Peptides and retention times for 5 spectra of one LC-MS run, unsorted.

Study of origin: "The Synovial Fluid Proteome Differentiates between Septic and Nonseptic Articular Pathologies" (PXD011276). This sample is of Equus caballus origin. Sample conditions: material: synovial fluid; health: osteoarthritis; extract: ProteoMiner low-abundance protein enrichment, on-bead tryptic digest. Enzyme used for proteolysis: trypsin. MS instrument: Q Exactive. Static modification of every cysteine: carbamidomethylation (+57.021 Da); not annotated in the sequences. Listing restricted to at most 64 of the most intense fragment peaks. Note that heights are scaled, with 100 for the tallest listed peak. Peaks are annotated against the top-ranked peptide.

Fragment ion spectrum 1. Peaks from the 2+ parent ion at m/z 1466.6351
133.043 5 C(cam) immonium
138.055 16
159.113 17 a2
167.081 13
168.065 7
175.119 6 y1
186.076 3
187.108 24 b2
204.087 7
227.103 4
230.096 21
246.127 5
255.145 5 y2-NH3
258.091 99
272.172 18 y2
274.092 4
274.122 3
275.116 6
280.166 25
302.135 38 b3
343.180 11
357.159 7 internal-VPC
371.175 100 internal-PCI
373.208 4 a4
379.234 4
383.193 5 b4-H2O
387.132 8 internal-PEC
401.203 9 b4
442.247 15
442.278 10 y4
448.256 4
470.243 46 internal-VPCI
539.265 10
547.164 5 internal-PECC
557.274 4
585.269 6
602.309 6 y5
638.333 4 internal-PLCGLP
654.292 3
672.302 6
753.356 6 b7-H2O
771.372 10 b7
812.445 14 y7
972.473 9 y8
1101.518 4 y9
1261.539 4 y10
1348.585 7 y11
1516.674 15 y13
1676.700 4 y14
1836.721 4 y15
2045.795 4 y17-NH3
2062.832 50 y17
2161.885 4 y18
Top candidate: SVDVPCIVPECCPASCECPLCGLPR
Posterior probability: 99%
tR = 55.8 min

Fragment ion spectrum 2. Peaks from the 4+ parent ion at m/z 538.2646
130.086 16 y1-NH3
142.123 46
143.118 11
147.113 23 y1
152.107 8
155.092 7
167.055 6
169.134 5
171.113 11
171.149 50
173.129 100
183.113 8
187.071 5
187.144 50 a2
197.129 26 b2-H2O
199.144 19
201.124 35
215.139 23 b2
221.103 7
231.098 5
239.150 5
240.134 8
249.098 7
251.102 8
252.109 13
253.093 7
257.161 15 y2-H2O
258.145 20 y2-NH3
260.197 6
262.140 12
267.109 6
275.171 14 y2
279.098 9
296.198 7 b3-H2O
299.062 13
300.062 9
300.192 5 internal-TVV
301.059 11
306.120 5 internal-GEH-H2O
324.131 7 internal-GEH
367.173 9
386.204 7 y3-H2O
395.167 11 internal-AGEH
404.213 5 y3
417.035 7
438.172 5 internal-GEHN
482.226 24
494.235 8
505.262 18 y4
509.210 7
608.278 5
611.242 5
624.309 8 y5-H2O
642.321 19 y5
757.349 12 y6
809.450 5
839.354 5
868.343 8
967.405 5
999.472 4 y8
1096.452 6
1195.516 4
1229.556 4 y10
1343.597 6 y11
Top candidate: ITVVAGEHNTEEIDHTEQK
Posterior probability: 99%
tR = 23.7 min

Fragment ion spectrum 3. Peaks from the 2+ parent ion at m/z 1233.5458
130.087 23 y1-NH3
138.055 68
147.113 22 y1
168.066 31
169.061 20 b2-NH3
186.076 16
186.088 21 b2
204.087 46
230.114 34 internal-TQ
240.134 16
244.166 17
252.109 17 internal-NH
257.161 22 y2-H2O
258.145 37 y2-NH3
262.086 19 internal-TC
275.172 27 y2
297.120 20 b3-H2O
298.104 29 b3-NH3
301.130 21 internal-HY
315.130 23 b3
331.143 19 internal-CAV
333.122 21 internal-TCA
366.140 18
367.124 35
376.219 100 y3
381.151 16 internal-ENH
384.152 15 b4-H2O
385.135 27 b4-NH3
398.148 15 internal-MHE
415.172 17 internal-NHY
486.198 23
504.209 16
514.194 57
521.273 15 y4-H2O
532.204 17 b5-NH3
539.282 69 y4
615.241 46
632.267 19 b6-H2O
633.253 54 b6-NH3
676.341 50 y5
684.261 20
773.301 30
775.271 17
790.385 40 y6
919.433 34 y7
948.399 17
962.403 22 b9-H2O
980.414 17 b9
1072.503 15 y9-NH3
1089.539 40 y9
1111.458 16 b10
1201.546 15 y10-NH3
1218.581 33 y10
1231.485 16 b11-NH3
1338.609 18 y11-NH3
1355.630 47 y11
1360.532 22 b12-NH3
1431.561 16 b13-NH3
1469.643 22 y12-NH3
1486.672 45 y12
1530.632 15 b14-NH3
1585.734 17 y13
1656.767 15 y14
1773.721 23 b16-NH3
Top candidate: QGESFTCAVMHEAVENHYTQK
Posterior probability: 99%
tR = 37.9 min

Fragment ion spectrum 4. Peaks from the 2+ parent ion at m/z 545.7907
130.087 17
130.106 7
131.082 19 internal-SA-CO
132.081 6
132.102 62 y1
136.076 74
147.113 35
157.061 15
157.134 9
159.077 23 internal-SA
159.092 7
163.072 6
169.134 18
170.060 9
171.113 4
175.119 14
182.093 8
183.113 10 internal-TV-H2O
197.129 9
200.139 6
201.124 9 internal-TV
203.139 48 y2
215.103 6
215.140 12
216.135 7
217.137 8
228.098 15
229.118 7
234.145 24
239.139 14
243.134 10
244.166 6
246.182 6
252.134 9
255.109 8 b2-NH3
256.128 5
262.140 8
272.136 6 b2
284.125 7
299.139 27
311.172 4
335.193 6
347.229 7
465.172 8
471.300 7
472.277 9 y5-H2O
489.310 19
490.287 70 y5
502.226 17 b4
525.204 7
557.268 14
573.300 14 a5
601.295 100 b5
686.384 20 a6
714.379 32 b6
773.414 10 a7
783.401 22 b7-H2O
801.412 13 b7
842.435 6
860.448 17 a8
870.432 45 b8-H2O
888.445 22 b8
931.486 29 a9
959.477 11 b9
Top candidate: DRETVLSSAL
Posterior probability: 99%
tR = 41.1 min

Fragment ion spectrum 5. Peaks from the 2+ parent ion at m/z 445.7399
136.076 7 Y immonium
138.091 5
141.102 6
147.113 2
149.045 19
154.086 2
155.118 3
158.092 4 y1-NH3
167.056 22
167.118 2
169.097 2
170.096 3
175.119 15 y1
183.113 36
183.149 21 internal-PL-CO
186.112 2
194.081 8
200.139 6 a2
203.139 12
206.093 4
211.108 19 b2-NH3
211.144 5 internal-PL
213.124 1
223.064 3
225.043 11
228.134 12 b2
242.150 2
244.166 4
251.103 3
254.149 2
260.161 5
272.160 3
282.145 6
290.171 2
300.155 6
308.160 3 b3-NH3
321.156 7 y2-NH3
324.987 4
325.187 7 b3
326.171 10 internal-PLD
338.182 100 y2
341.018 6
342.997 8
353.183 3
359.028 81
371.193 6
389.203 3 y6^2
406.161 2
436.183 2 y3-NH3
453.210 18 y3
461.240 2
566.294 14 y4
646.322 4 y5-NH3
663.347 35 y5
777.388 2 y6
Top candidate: LNPLDYR
Posterior probability: 99%
tR = 35.5 min